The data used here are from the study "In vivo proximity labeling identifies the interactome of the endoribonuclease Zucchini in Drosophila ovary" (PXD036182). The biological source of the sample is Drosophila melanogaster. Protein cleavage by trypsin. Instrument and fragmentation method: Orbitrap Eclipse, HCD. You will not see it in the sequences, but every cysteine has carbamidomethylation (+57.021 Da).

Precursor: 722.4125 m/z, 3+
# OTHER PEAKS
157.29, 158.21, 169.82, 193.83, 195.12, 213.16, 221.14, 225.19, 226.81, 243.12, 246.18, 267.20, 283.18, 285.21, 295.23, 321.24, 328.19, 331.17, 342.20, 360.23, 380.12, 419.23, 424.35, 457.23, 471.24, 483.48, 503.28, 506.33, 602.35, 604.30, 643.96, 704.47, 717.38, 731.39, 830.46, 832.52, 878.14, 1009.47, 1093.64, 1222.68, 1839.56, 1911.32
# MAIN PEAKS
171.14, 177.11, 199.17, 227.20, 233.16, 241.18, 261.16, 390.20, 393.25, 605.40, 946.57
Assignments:
233.16: a2
246.18: y2
261.16: b2
328.19: int. LDV
342.20: int. LLD
360.23: int. VIF
390.20: b3
393.25: y3
457.23: int. DVLE
471.24: int. ELLD
503.28: b4
506.33: y4
605.40: y5
704.47: y6
731.39: b6
830.46: b7
832.52: y7
946.57: y8
1093.64: y9
1222.68: y10
Top candidate: LFELLDVLEFNQVVIFVK
Posterior probability: 0.99
Mods: none
Elemental formula: C106H165N21O27
Mass error: -1.2 ppm
Intensity explained: 34%
Backbone bonds with an ion: 14 of 17
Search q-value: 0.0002
Taxon: Drosophila melanogaster
Residues whose order the peaks leave open: L1-F2, L5-D6, V17-K18